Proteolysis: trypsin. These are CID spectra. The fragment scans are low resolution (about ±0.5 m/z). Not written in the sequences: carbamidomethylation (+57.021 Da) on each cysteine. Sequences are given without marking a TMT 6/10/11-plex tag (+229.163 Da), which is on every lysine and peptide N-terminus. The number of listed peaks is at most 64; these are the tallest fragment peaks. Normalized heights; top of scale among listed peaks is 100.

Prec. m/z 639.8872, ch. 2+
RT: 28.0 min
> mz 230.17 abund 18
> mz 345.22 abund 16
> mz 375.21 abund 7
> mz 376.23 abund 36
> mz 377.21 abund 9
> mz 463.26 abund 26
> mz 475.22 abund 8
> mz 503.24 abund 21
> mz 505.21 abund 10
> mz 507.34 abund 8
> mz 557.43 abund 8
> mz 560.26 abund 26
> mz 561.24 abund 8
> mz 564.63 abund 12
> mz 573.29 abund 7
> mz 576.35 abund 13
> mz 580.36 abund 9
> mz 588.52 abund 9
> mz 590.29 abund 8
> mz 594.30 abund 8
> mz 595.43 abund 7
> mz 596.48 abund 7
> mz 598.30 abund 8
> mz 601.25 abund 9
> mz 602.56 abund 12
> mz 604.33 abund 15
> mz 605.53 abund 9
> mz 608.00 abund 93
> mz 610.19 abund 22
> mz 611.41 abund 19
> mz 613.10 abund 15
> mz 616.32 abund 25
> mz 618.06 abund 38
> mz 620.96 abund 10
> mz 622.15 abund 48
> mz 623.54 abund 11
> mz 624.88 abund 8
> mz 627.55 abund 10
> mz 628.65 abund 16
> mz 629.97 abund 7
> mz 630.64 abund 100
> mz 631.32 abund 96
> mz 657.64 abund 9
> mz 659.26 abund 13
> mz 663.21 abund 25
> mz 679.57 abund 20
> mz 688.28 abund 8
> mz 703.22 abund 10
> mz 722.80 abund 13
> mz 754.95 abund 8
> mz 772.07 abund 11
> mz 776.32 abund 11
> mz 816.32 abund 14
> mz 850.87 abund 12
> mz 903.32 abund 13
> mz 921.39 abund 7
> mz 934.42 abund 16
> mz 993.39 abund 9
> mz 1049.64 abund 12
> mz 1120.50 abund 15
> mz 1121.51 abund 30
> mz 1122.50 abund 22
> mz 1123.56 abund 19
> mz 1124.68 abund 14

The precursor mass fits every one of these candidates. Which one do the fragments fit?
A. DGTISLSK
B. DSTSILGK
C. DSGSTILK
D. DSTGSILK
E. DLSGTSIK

Candidate A. The b and y ion matches total 12 for A, 5 for B, 7 for C, 6 for D and 7 for E.

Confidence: 0.99
Peak identities: y1 at 376.23, y2 at 463.26, y3 at 576.35, y7 at 934.42, b1 at 345.22, b3 at 503.24, b4 at 616.32, b5 at 703.22, b6 at 816.32, b7 at 903.32, b4-H2O at 598.30, a3 at 475.22, p-H2O++ at 630.64, y1 M+1 at 377.21